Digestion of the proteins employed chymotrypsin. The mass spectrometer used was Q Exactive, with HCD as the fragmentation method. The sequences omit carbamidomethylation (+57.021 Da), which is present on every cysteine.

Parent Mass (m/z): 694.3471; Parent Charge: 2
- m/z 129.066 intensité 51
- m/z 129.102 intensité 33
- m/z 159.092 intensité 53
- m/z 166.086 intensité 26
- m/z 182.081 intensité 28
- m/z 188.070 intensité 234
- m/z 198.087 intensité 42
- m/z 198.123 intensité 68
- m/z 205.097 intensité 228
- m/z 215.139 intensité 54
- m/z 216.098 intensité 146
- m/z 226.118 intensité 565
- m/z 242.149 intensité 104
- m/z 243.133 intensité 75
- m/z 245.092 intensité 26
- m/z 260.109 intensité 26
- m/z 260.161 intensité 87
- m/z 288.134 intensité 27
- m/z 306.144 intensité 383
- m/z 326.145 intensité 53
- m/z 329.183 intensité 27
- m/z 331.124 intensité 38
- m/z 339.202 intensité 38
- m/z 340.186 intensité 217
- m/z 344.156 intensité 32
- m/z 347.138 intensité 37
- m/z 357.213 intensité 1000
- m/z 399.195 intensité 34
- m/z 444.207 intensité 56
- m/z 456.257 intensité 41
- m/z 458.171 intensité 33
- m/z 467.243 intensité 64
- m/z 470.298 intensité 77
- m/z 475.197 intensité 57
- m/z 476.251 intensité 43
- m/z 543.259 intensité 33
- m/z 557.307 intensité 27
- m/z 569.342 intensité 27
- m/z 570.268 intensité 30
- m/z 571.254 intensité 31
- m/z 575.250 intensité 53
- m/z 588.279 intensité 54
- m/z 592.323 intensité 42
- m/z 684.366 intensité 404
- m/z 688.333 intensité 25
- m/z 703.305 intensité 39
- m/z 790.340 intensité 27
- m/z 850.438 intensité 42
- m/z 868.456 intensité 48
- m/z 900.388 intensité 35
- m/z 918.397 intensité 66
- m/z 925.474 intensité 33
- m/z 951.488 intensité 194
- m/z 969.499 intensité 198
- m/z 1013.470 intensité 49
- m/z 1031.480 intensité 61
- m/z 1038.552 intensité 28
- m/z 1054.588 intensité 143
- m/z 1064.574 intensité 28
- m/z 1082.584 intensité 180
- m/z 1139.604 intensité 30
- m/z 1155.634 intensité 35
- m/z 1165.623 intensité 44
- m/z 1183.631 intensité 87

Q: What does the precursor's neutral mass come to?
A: Computed: 1386.680 Da. Method: (m/z − 1.00728) × 2.

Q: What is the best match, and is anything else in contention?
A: GASQMLDSQLPQL (0.99)

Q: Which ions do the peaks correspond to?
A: y3 at 357.213; y3-NH3 at 340.186; b3 at 216.098; y2-H2O at 242.149; y2 at 260.161; y4 at 470.298; y2-NH3 at 243.133; b9 at 918.397; b10 at 1031.480; b5 at 475.197; LDSQ internal at 444.207; b6 at 588.279; b4-H2O at 326.145; b2 at 129.066; b10-H2O at 1013.470; b3-H2O at 198.087; b7 at 703.305; y3-H2O at 339.202; DSQ internal at 331.124; SQM internal at 347.138; b9-H2O at 900.388; b5-NH3 at 458.171; b4 at 344.156; b6-NH3 at 571.254; b6-H2O at 570.268; SQL internal at 329.183; b8 at 790.340

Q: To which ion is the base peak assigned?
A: Peak at m/z 357.213, assigned y3: the last 3 residues (PQL), charge 1+.

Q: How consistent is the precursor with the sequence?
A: The calculated m/z equals 694.3479; accordingly, the error equals -1.2 ppm.